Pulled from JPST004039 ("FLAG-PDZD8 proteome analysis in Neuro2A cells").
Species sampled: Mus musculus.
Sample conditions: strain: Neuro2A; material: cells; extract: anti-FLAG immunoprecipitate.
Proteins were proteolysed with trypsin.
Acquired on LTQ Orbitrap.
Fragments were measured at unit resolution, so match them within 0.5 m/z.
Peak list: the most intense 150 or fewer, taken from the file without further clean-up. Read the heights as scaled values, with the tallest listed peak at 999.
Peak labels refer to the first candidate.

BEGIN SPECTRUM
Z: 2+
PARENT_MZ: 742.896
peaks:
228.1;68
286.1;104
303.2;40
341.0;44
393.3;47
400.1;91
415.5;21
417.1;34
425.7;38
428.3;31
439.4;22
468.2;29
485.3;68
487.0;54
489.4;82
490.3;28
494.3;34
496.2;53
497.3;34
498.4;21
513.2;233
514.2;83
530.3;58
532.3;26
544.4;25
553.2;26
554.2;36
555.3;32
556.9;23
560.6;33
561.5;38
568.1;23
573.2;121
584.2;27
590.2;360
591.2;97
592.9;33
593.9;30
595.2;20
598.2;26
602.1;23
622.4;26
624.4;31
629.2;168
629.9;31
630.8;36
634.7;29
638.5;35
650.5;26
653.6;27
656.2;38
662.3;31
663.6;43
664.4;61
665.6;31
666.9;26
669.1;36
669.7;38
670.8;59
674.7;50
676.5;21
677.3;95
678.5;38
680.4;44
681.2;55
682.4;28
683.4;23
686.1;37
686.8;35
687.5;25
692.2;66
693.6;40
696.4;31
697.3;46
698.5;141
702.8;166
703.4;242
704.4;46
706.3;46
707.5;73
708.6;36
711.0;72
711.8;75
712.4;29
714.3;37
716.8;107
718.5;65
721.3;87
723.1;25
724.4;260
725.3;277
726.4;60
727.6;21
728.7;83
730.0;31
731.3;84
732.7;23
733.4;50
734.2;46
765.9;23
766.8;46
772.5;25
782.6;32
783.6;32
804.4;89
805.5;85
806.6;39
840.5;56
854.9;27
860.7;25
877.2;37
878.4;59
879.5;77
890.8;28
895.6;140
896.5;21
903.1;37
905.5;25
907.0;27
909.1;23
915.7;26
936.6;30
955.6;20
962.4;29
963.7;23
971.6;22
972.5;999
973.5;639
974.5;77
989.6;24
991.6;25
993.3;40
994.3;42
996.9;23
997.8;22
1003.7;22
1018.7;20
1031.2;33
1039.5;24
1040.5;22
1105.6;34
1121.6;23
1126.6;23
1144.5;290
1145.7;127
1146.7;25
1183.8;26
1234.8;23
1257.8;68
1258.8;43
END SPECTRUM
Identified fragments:
228.1  b_2
286.1  y_2-NH3
303.2  y_2
485.3  a_4
489.4  y_3
490.3  y_3 iso1
496.2  b_4-NH3
513.2  b_4
514.2  b_4 iso1
573.2  y_4-NH3 or y_9++
590.2  y_4
591.2  y_4 iso1
629.2  y_10++
681.2  b_6
682.4  b_6 iso1
703.4  y_5
704.4  y_5 iso1
804.4  y_6
972.5  y_8
973.5  y_8 iso1
1144.5  y_9
First choice: LNID(cam)PATITWQR
Probability: 0.90
Modified residues: carbamidomethylation on D4
Formula: C66H105N19O20
Calculated monoisotopic mass: 1483.7783 Da
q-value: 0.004
Organism: Mus musculus
Order not shown by the fragments: L1-N2, P5-A6, Q11-R12